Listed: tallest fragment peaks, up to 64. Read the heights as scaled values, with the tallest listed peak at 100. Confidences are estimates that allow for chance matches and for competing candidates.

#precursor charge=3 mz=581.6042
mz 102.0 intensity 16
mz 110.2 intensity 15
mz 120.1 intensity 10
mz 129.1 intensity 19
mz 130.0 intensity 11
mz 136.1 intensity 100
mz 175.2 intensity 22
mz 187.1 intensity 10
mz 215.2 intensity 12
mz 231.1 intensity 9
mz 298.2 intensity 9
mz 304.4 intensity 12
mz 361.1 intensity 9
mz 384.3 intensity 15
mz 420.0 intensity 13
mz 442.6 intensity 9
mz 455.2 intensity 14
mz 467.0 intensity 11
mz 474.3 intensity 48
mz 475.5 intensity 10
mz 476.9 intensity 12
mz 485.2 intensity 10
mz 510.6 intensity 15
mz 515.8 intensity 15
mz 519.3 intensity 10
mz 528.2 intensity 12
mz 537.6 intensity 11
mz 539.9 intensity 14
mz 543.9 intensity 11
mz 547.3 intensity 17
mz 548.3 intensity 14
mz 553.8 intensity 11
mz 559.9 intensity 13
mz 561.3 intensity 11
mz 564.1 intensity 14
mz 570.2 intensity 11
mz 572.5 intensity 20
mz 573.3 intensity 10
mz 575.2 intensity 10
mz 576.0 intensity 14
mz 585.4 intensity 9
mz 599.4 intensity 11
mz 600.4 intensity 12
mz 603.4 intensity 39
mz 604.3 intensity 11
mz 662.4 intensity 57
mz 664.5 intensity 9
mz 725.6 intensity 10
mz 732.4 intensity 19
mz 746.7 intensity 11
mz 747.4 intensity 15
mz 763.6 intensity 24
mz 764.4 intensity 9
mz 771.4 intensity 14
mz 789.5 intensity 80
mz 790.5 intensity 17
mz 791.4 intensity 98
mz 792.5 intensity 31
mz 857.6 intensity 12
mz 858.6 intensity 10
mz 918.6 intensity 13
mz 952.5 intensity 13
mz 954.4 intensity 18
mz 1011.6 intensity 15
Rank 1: RQVYDEYGEEGLER - secure, 99%
Theoretical neutral mass: 1741.7907 Da
Precursor mass error: +0.0 ppm
Share of listed intensity explained: 54%
Backbone bonds with an ion: 9 of 13
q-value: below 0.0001
Assignments:
immonium Y	136.1
y1	175.2
b3	384.3
y4	474.3
y4 iso1	475.5
y8++	476.9
a4	519.3
b4	547.3
p-H2O+++	576.0
y5	603.4
y5 iso1	604.3
b5	662.4
y6	732.4
y7	789.5
y7 iso1	790.5
b6	791.4
b6 iso1	792.5
y8	952.5
b7	954.4
b8	1011.6

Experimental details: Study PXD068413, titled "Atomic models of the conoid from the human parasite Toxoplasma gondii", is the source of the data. In terms of species, the sample is from Toxoplasma gondii. Peptides were generated by digestion with trypsin. The spectra were recorded on Orbitrap Eclipse. Fragment m/z values are accurate only to about 0.5.